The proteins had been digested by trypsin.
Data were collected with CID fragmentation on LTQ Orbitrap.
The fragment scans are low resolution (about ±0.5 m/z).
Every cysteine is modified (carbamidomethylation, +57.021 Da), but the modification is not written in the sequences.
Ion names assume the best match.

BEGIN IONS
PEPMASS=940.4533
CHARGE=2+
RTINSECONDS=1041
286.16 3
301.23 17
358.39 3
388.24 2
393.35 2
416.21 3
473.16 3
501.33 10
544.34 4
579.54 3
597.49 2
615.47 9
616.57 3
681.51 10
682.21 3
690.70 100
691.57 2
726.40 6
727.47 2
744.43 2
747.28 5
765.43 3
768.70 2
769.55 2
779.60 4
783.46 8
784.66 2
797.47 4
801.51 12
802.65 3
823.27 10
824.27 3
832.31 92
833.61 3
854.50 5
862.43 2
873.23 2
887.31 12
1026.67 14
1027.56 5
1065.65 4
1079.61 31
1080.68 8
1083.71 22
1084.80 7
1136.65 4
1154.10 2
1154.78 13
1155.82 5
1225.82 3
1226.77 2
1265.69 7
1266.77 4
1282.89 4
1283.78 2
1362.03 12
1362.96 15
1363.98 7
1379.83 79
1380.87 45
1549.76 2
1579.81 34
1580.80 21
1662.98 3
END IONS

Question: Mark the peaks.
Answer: 301.23 [y3], 388.24 [b4], 416.21 [y4], 501.33 [b5], 544.34 [y6], 597.49 [y7-H2O], 615.47 [y7], 616.57 [y7 iso1], 681.51 [y16-H2O^2], 690.70 [y16^2], 726.40 [b8], 744.43 [y8], 769.55 [a9], 779.60 [b9-H2O], 783.46 [y9-H2O], 797.47 [b9], 801.51 [y9], 802.65 [y9 iso1], 823.27 [y19-H2O^2], 832.31 [y19^2], 854.50 [b10], 1026.67 [y11], 1027.56 [y11 iso1], 1065.65 [y12-H2O], 1079.61 [b12], 1080.68 [b12 iso1], 1083.71 [y12], 1084.80 [y12 iso1], 1154.78 [y13], 1155.82 [y13 iso1], 1225.82 [y14], 1226.77 [y14 iso1], 1282.89 [y15], 1283.78 [y15 iso1], 1379.83 [y16], 1380.87 [y16 iso1], 1579.81 [b18], 1580.80 [b18 iso1], 1662.98 [y19]

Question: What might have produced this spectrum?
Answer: GCP(ox)GLPGAAGPKGEAGADGPK (0.90)

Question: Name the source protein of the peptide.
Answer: Ficolin 2 (A0A8D0W2B7, Sus scrofa), residues 101 to 121 (other genes whose proteins hold it: 5).

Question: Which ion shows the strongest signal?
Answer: The m/z 690.70 peak is y16^2, meaning the last 16 residues (PGAAGPKGEAGADGPK), charge 2+.

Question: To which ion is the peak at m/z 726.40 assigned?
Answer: The peak at m/z 726.40 belongs to b8, i.e. the first 8 residues (GCPGLPGA), charge 1+.

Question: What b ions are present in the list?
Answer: b4, b5, b8, b9, b10, b12 and b18.